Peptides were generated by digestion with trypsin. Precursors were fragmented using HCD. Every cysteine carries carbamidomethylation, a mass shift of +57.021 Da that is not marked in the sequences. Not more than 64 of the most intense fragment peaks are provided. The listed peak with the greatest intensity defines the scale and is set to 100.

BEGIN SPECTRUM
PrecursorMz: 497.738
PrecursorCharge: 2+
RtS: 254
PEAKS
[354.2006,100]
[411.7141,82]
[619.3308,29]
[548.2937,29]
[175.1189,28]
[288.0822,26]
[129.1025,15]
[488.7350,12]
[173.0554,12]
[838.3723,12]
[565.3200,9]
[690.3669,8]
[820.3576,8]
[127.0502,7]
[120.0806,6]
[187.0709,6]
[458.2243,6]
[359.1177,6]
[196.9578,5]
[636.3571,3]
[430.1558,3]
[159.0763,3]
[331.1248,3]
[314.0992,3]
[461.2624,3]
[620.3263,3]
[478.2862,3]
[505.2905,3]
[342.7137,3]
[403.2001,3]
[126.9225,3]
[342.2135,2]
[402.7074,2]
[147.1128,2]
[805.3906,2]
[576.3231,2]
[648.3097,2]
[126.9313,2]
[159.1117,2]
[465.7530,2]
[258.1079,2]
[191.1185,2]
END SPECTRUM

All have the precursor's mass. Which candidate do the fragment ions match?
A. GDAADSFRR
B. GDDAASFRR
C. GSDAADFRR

Candidate B: GDDAASFRR. The b and y ions that match come to 7 for A, 11 for B and 4 for C.

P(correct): 0.99
Peak assignments: 175.1189 y1, 478.2862 y3, 565.3200 y4, 636.3571 y5, 354.2006 y6++, 411.7141 y7++, 173.0554 b2, 288.0822 b3, 359.1177 b4, 430.1558 b5, 820.3576 b8, 461.2624 y3-NH3, 548.2937 y4-NH3, 619.3308 y5-NH3, 690.3669 y6-NH3, 805.3906 y7-NH3, 402.7074 y7-H2O++, 403.2001 y7-NH3++, 331.1248 a4, 488.7350 precursor-H2O++, 159.0763 internal AS, 187.0709 internal DA, 258.1079 internal DAA, 120.0806 imm. F